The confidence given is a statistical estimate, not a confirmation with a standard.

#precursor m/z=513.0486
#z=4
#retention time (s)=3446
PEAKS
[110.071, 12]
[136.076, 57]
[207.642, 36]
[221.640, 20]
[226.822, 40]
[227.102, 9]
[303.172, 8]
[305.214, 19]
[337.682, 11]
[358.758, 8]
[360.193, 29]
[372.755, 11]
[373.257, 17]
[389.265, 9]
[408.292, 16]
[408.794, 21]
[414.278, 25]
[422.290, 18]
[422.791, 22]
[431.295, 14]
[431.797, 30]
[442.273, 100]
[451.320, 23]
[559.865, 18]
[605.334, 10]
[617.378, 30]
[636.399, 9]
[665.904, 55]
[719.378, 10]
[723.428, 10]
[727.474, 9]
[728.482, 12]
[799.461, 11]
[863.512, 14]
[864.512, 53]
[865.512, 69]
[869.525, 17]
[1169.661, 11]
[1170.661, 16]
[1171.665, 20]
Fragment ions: 389.27: y4²⁺; 559.87: y7²⁺; 617.38: y8²⁺; 665.90: y9²⁺; 442.27: b1; 221.64: b1²⁺; 605.33: b2; 303.17: b2²⁺; 719.38: b3; 360.19: b3²⁺; 414.28: a1; 110.07: imm(H); 136.08: imm(Y); 305.21: tag ion
Hits:
* [TMTpro]-HYNPDELVLGK[TMTpro]R: 65%
* [TMTpro]-HYNPDEIVLGK[TMTpro]R: 35%
Mass alone cannot separate the I and L versions.
Precursor neutral mass: 2048.165 Da

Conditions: The proteins were cleaved with trypsin. The instrument used was Orbitrap Fusion Lumos.